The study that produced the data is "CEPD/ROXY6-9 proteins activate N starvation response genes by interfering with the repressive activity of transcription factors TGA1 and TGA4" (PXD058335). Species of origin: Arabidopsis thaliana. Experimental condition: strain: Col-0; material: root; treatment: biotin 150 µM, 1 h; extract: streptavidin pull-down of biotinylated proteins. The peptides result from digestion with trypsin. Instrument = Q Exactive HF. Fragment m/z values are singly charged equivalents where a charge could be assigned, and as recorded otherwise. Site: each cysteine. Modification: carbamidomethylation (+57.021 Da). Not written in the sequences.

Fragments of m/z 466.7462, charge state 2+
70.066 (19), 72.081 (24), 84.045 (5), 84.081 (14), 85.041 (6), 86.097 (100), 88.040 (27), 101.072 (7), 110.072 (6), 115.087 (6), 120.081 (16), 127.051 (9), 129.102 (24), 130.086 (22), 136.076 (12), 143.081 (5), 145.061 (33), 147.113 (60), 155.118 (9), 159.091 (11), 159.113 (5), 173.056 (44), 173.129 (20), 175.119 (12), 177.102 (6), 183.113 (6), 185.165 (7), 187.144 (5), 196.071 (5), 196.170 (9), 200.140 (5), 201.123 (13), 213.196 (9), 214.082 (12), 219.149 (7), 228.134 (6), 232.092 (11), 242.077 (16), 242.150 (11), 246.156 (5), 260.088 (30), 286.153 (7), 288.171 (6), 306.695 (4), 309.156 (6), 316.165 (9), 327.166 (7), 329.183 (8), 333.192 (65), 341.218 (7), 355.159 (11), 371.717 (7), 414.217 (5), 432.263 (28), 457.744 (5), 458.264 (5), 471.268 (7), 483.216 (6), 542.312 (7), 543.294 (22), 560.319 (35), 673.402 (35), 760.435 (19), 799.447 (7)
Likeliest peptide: DGSLQVWK
Reliability: 99%
Molecular formula: C42H65N11O13
Calculated mass: 931.4763 Da
Error: +1.6 ppm
Matched intensity: 79%
Backbone bonds with an ion: 6 of 7
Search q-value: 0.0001
Assignments:
  147.113 y1
  333.192 y2
  432.263 y3
  560.319 y4
  673.402 y5
  760.435 y6
  173.056 b2
  260.088 b3
  129.102 y1-H2O
  130.086 y1-NH3
  316.165 y2-NH3
  542.312 y4-H2O
  543.294 y4-NH3
  371.717 y6-H2O++
  799.447 y7-H2O
  242.077 b3-H2O
  355.159 b4-H2O
  483.216 b5-H2O
  88.040 a1
  145.061 a2
  232.092 a3
  457.744 parent-H2O++
  173.129 SL-CO internal
  183.113 SL-H2O internal
  200.140 QV-CO internal
  201.123 SL internal
  228.134 QV internal
  242.150 LQ internal
  286.153 VW internal
  329.183 SLQ internal
  341.218 LQV internal
  414.217 QVW internal
  72.081 immonium V
  84.045 immonium Q-NH3
  84.081 immonium K-NH3
  86.097 immonium L/I
  101.072 immonium Q
  159.091 immonium W